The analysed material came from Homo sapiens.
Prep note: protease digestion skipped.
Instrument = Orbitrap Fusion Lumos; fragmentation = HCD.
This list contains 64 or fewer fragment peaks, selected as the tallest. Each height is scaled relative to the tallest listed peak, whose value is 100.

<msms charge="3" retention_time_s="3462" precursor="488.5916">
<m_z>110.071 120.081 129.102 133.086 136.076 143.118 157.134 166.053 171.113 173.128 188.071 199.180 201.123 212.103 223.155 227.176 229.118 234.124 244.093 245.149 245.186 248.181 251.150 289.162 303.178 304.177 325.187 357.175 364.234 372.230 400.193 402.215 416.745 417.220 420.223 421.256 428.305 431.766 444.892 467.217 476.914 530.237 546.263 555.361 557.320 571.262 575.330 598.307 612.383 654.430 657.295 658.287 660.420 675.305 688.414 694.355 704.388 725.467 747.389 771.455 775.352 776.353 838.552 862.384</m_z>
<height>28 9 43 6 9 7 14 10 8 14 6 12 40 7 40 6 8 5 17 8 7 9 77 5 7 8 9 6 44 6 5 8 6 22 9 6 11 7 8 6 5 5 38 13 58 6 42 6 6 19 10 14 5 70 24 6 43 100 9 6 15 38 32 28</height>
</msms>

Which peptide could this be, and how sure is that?
LHLPNLTEEQRN
Chance of being right: 99%

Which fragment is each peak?
y2 at 289.16, y3 at 417.22, y4 at 546.26, y5 at 675.31, y6 at 776.35, b2 at 251.15, b3 at 364.23, b5 at 575.33, b6 at 688.41, y3-NH3 at 400.19, y5-H2O at 657.30, y10-H2O++ at 598.31, b5-H2O at 557.32, b7-H2O at 771.46, a2 at 223.16, a6 at 660.42, internal PN at 212.10, internal LPN at 325.19, Imm-H at 110.07
Probably co-isolated: HLAVVAPRL/2 at m/z 488.31, with b4 at 421.26, y5 at 555.36, y6 at 654.43, y7 at 725.47, y8 at 838.55